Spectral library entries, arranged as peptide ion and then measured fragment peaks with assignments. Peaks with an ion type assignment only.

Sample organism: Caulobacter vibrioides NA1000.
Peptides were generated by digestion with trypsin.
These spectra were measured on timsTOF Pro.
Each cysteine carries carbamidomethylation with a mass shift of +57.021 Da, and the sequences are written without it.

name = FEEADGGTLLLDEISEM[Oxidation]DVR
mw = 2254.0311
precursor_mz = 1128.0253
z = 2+
mass          Abundance (%) label
274.184       4             y2
389.213       3             y3
406.160       3             b3
536.249       3             y4
592.226       7             b5
752.327       16            y6
789.301       4             b8-H2O
807.314       4             b8
865.400       6             y7
902.382       7             b9-H2O
920.396       4             b9
994.449       3             y8
1033.490      10            b10
1109.473      12            y9
1146.567      4             b11
1147.567      5             b11 iso1
1222.561      3             y10
2255.037      100           prec
Match confidence: very high